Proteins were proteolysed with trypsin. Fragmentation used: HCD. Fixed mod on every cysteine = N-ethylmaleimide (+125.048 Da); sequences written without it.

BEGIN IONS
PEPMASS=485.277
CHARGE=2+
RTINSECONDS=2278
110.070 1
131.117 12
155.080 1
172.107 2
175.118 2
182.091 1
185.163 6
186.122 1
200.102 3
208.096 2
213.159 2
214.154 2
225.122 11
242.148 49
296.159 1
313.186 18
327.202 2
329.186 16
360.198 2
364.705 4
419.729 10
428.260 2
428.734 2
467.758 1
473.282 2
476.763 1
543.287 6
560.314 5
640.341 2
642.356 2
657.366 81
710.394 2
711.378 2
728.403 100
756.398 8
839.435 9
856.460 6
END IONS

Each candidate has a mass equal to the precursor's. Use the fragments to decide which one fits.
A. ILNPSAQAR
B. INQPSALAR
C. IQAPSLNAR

IQAPSLNAR, option C. The number of matched b and y ions is 3 for A, 3 for B and 12 for C.

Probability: 99%
Matched peaks: 175.118: y1 | 360.198: y3 | 473.282: y4 | 560.314: y5 | 657.366: y6 | 329.186: y6++ | 728.403: y7 | 364.705: y7++ | 856.460: y8 | 428.734: y8++ | 242.148: b2 | 313.186: b3 | 543.287: y5-NH3 | 640.341: y6-NH3 | 710.394: y7-H2O | 711.378: y7-NH3 | 839.435: y8-NH3 | 419.729: y8-H2O++ | 225.122: b2-NH3 | 296.159: b3-NH3 | 214.154: a2 | 476.763: prec-NH3++ | 172.107: QA-CO internal | 200.102: QA internal